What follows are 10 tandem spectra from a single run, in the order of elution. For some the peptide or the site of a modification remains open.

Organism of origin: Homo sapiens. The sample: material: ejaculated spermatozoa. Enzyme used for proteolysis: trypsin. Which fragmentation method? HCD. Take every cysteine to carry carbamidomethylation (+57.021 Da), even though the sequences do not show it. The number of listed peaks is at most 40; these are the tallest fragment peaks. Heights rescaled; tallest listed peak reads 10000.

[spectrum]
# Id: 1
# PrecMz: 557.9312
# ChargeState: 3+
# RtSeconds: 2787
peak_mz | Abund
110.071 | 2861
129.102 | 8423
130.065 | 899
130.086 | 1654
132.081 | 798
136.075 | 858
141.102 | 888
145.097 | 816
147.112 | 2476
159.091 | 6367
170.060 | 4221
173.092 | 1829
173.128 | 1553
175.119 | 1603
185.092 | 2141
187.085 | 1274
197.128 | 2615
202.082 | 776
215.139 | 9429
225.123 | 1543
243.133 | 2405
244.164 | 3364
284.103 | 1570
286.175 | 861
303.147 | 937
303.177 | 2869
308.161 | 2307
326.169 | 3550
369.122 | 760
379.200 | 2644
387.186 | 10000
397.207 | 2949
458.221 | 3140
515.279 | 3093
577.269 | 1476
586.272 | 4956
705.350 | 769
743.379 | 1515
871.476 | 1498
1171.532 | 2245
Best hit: WNSLPSEN(+0.98)HKEMAK (low, 60%)
Matched peaks:
Imm-H	110.071
y1-H2O+	129.102
y1-NH3+	130.086
y1+	147.112
Imm-W	159.091
b2-NH3+	284.103
y10-H2O++	577.269
y10++	586.272
y6+	743.379
y10+	1171.532

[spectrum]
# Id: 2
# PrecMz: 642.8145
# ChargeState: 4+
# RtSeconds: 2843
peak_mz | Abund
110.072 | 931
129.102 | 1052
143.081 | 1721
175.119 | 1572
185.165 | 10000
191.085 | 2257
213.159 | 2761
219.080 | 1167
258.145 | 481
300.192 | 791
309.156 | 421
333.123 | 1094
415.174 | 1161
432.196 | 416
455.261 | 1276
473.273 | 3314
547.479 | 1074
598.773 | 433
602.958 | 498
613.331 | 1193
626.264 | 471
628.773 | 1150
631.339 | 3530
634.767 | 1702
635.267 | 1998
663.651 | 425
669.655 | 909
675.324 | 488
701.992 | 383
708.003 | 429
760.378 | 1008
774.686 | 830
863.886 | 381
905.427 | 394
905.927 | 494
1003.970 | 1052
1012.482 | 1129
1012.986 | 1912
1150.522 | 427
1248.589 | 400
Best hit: LVSMNPVEKEHTSQNNEGTPTQK (fairly high, 90%)
Matched peaks:
Imm-H	110.072
y1-H2O+	129.102
a2+	185.165
internal-SM-CO	191.085
b2+	213.159
internal-SM	219.080
y2-NH3+	258.145
b3+	300.192
internal-SMN	333.123
y4-H2O+	455.261
y4+	473.273
y6-H2O+	613.331
y6+	631.339
y18+++	675.324
y7+	760.378
y16-H2O++	905.427
y16-H2O++ M+1	905.927
y18-NH3++	1003.970
y18++	1012.482
y18++ M+1	1012.986

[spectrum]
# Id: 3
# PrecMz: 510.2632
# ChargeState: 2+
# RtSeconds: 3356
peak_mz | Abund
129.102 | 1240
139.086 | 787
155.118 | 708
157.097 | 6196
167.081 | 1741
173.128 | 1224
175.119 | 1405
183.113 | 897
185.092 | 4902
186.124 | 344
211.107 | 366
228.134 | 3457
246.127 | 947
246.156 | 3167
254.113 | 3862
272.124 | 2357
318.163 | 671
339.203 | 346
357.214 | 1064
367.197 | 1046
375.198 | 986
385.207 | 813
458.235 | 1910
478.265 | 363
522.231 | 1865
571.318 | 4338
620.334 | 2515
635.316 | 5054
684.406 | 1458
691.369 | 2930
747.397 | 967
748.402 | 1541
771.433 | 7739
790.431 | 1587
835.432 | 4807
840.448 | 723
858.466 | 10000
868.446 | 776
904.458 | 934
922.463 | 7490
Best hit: PSSILM(+15.99)EAR (high, 99%)
Matched peaks:
a2+	157.097
b2-H2O+	167.081
y1+	175.119
b2+	185.092
y2+	246.156
b3-H2O+	254.113
b3+	272.124
y5++	318.163
a4+	357.214
b4-H2O+	367.197
y3+	375.198
b4+	385.207
y4-CH4SO+	458.235
p-CH4SO++	478.265
y4+	522.231
y5-CH4SO+	571.318
y5+	635.316
y6-CH4SO+	684.406
y6+	748.402
y7-CH4SO+	771.433
y7+	835.432
y8-CH4SO+	858.466
y8-H2O+	904.458
y8+	922.463

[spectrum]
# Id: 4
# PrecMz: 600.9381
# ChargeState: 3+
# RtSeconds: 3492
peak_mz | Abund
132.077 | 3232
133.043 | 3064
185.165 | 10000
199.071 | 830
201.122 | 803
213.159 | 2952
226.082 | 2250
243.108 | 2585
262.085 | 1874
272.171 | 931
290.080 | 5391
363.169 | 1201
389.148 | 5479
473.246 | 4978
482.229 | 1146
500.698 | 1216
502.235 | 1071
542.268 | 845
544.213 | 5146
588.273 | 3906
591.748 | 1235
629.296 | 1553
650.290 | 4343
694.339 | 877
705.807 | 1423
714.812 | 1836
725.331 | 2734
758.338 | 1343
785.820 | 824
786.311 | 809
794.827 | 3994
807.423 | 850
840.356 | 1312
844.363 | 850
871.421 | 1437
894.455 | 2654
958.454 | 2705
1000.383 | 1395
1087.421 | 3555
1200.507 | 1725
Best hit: IVCEVLSCDHN(+0.98)GGSPR (high, 99%)
Matched peaks:
Imm-C(cam)	133.043
a2+	185.165
internal-LS	201.122
b2+	213.159
internal-CE-CO	262.085
y2+	272.171
internal-CE	290.080
y7++	363.169
internal-VCE	389.148
y5+	473.246
y9++	500.698
b4+	502.235
y10++	544.213
y6+	588.273
y11-H2O++	591.748
y12++	650.290
y13-H2O++	705.807
y13++	714.812
y7+	725.331
y14-H2O++	785.820
y14-NH3++	786.311
y14++	794.827
y8+	840.356
y15++	844.363
y9+	1000.383
y10+	1087.421
y11+	1200.507
Probable co-eluting peptide: NQSLEFSTM(+15.99)K (2+, m/z 600.78): b2+ 243.108, y4+ 482.229, y5+ 629.296, y6+ 758.338, y7+ 871.421, y8+ 958.454

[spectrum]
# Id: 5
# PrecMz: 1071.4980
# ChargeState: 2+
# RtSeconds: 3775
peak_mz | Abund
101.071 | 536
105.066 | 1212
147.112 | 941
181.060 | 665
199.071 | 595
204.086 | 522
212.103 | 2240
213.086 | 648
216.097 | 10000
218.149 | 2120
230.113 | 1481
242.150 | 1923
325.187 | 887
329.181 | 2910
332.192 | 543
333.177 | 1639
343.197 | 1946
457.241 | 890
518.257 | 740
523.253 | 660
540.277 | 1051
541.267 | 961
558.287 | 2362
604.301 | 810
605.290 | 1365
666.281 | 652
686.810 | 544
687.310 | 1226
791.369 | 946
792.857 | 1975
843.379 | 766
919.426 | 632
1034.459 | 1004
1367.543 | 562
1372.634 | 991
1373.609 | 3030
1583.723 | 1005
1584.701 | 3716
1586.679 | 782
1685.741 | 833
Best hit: SQIQTPNPNQDQWSGQN(+0.98)AK (medium, 80%) / SQIQTPNPNQDQWSGQ(+0.98)NAK (very low, 20%)
Matched peaks (top candidate):
Imm-Q	101.071
y1+	147.112
b2-NH3+	199.071
internal-PN	212.103
b2+	216.097
y2+	218.149
internal-QT	230.113
internal-QI	242.150
internal-IQT-H2O	325.187
b3+	329.181
y3+	333.177
internal-IQT	343.197
b4+	457.241
y5+	518.257
b5-H2O+	540.277
b5-NH3+	541.267
b5+	558.287
y6+	605.290
internal-PNPNQD	666.281
y12++	687.310
y7+	791.369
y14++	792.857
y15++	843.379
y8+	919.426
y9+	1034.459
y12+	1373.609
y14+	1584.701
y15+	1685.741

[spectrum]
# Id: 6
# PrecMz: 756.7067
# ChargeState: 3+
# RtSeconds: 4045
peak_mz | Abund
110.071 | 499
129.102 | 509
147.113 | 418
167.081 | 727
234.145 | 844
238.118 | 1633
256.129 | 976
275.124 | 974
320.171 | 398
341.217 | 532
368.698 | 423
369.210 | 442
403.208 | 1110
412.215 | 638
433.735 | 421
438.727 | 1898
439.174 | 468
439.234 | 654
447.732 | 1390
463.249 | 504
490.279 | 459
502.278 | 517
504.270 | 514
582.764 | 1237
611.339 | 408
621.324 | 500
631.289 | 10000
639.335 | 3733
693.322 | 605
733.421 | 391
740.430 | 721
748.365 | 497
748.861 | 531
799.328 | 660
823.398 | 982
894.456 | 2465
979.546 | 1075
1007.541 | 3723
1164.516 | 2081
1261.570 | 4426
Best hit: HHGPPIPSALPPEDCTVTQSK (high, 99%)
Matched peaks:
Imm-H	110.071
y1-H2O+	129.102
y1+	147.113
y2+	234.145
internal-PSA-H2O	238.118
internal-PSA	256.129
b2+	275.124
b6++	320.171
b7++	368.698
internal-IPSA	369.210
b8-H2O++	403.208
b8++	412.215
b9-H2O++	438.727
b9++	447.732
y4+	463.249
b10++	504.270
y10++	582.764
a6+	611.339
b6-H2O+	621.324
y11++	631.289
b6+	639.335
y7+	823.398
b9+	894.456
a10+	979.546
b10+	1007.541
y10+	1164.516
y11+	1261.570

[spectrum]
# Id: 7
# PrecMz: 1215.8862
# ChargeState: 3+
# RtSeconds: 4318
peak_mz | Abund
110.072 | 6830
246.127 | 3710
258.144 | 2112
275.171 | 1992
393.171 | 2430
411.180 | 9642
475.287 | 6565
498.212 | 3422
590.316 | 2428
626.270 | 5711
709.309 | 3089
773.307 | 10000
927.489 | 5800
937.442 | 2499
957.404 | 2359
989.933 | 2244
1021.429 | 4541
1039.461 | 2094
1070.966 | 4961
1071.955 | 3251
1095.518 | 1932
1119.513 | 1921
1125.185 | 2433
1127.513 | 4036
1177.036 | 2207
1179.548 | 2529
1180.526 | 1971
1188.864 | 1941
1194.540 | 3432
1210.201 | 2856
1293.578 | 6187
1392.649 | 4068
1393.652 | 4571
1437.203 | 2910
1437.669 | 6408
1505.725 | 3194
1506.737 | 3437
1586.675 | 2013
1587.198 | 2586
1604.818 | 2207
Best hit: CIHSGAM(+15.99)PQNYQDSLGHEVIVNNQCSTNSLQK (fairly high, 90%)
Matched peaks:
Imm-H	110.072
a2+	246.127
y2-NH3+	258.144
y2+	275.171
b3-H2O+	393.171
b3+	411.180
y4+	475.287
b4+	498.212
b6+	626.270
b7-CH4SO+	709.309
b7+	773.307
y8+	937.442
b18++	1021.429
b19++	1070.966
b20++	1127.513
b21++	1177.036
y10+	1179.548
p-NH3+++	1210.201
y11+	1293.578
y12+	1392.649
y12+ M+1	1393.652
y13+	1505.725
y13+ M+1	1506.737
y14+	1604.818

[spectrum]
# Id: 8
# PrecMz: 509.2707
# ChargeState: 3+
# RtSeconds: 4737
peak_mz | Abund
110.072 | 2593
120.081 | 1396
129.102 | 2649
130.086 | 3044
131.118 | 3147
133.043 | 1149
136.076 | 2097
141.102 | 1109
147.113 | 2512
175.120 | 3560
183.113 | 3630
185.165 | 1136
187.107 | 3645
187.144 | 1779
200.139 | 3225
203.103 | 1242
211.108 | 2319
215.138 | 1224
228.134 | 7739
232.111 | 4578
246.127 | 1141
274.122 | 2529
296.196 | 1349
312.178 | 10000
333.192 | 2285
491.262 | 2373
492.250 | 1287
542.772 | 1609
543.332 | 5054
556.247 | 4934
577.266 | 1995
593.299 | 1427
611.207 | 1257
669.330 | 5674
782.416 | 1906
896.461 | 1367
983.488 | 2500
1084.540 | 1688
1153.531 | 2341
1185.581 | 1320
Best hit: LNITTSNLIEDHR (high, 99%)
Matched peaks:
Imm-H	110.072
y1+	175.120
internal-IT-CO	187.144
a2+	200.139
internal-TT	203.103
b2-NH3+	211.108
internal-IT	215.138
b2+	228.134
y2+	312.178
y8++	492.250
y9++	542.772
y4+	556.247
y10++	593.299
y5+	669.330
y6+	782.416
y7+	896.461
y8+	983.488
y9+	1084.540
y10+	1185.581

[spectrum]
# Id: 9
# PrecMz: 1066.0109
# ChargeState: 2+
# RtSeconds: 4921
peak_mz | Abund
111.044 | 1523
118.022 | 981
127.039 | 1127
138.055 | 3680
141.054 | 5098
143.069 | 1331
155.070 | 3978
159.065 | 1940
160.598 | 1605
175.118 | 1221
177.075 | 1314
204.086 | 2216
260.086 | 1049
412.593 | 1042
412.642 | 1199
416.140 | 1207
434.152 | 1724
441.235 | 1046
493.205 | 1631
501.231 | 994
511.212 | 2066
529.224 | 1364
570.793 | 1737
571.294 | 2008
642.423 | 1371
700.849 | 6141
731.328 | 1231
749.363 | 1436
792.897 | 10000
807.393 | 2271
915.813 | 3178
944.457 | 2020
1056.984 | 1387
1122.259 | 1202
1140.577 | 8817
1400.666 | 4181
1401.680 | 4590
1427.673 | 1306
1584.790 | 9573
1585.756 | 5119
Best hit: SSGDSLPSPYPVHSETMIAR (fairly high, 90%)
Matched peaks:
y1+	175.118
internal-SGD	260.086
b5-H2O+	416.140
b5+	434.152
b6-H2O+	529.224
y10++	570.793
y10++ M+1	571.294
y12++	700.849
b8+	731.328
y14++	792.897
y7+	807.393
y8+	944.457
p-H2O++	1056.984
y10+	1140.577
y14+	1584.790

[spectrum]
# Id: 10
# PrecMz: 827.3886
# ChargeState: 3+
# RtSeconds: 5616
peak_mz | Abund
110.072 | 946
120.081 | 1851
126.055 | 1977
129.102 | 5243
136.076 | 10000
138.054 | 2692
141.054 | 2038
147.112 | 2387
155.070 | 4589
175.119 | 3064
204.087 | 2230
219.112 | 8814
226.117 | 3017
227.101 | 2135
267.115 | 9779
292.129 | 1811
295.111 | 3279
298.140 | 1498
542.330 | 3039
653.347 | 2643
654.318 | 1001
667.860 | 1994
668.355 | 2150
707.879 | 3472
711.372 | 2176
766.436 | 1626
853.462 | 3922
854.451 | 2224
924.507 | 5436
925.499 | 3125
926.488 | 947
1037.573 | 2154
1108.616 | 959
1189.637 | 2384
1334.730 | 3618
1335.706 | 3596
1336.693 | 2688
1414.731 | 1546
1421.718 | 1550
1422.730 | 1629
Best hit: YMESN(+0.98)AAQYSPEALASIQNHVR (low, 60%) / YMESNAAQ(+0.98)YSPEALASIQNHVR (very low, 30%)
Matched peaks (top candidate):
Imm-H	110.072
Imm-Y	136.076
y1+	175.119
internal-PE	227.101
a2+	267.115
internal-QY	292.129
b2+	295.111
internal-PEA	298.140
y5+	653.347
y12++	667.860
y12++ M+1	668.355
y13++	711.372
y6+	766.436
y7+	853.462
y8+	924.507
y9+	1037.573
y10+	1108.616
y12+	1334.730